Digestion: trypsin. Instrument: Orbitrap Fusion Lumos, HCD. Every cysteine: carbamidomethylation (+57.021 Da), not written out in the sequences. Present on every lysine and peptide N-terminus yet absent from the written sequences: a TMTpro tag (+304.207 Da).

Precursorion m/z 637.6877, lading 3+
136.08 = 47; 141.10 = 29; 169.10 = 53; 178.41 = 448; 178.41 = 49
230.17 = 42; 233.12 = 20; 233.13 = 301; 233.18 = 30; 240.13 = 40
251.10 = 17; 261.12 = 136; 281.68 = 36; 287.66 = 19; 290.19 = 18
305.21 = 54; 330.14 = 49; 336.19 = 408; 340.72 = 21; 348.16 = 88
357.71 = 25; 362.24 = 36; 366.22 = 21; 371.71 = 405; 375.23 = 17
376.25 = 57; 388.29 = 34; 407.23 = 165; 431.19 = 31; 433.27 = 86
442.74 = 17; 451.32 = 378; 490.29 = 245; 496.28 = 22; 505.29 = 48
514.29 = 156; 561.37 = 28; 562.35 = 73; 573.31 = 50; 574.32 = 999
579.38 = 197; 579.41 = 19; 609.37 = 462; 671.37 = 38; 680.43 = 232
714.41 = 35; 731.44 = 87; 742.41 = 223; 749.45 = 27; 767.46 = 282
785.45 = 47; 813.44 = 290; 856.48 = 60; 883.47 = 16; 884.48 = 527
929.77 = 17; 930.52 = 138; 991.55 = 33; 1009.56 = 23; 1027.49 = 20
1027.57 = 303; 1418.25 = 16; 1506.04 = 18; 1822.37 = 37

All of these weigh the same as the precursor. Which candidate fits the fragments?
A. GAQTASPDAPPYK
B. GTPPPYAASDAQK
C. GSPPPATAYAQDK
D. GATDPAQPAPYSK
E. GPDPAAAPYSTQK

It's E: GPDPAAAPYSTQK.

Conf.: 0.99
Peak labels: 451.32 (y1), 579.38 (y2), 290.19 (y2++), 680.43 (y3), 340.72 (y3++), 767.46 (y4), 930.52 (y5), 1027.57 (y6), 514.29 (y6++), 362.24 (b1), 574.32 (b3), 671.37 (b4), 742.41 (b5), 813.44 (b6), 884.48 (b7), 561.37 (y2-H2O), 562.35 (y2-NH3), 281.68 (y2-NH3++), 749.45 (y4-H2O), 375.23 (y4-H2O++), 1009.56 (y6-H2O), 505.29 (y6-H2O++), 714.41 (a5), 785.45 (a6), 856.48 (a7), 141.10 (int. PA-CO), 169.10 (int. PA), 233.13 (int. PY-CO), 240.13 (int. PAA), 251.10 (int. YS), 261.12 (int. PY), 330.14 (int. PYS-H2O), 348.16 (int. PYS), 136.08 (imm Y), 305.21 (tag ion)